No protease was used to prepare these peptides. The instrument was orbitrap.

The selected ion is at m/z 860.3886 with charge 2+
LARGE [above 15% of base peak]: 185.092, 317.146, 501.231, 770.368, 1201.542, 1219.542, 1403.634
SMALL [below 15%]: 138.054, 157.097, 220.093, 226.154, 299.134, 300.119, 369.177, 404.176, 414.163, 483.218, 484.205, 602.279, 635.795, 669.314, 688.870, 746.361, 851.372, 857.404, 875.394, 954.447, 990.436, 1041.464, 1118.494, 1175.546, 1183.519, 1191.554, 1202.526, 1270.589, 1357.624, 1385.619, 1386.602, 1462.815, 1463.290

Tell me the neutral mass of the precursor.
M = (m/z − 1.00728) × 2 = 1718.763 Da.

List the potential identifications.
1) SSTSSPKAEDGATPSPSN	0.99

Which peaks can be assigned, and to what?
220.093 is y2, 317.146 is y3, 404.176 is y4, 501.231 is y5, 602.279 is y6, 1270.589 is y13, 635.795 is y13^2+, 1357.624 is y14, 746.361 is b8, 990.436 is b10, 1118.494 is b12, 1219.542 is b13, 1403.634 is b15, 299.134 is y3-H2O, 300.119 is y3-NH3, 483.218 is y5-H2O, 484.205 is y5-NH3, 857.404 is b9-H2O, 1201.542 is b13-H2O, 1202.526 is b13-NH3, 1385.619 is b15-H2O, 1386.602 is b15-NH3, 1191.554 is a13, 851.372 is prec-H2O^2+, 157.097 is int. SP-CO, 185.092 is int. SP, 226.154 is int. PK, 369.177 is int. PSPS

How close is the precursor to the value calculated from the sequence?
Expected m/z 860.3870; deviation +1.8 ppm.

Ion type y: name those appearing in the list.
y2, y3, y4, y5, y6, y13 and y14.